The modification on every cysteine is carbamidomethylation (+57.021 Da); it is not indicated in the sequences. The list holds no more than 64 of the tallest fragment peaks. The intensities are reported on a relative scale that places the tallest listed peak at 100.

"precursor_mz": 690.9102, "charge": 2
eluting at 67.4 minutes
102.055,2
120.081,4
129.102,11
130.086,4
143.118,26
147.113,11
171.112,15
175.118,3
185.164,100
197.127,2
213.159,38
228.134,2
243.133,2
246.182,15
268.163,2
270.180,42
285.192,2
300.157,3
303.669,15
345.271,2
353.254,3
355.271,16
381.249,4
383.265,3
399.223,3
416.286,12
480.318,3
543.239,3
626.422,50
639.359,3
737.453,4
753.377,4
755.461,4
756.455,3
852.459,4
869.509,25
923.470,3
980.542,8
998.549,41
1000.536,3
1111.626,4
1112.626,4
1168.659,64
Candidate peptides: {"LVGLENEPLGIVK": "low, 50%", "LVGIENEPLGIVK": "low, 50%"}
Observed mass: 1379.806 Da
Labelled peaks (best match):
185.164	a2
1168.659	y11
626.422	y6
270.180	b3
998.549	y9
213.159	b2
143.118	int(GL-CO)
869.509	y8
355.271	a4
171.112	int(GL)
246.182	y2
416.286	y4
147.113	y1
129.102	y1-H2O
980.542	y9-H2O
130.086	y1-NH3
381.249	int(PLGI)
1112.626	y10 M+1
1111.626	y10
755.461	y7
737.453	y7-H2O
300.157	int(GLE)
399.223	int(VGLE)
480.318	int(PLGIV)
383.265	b4
243.133	int(LE)
268.163	int(PLG)
102.055	imm. E

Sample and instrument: Taxonomy: Burkholderia sp. H5.7(2011). Sample details: strain: SRS-46; genome: SAMN08567954; material: cells; treatment: untreated (no uranium); dose: 0 µM uranium; time: 1 day; medium: 4 M medium with 0.04% yeast extract. Proteins were proteolysed with trypsin. The experiment used Q Exactive as its mass spectrometer.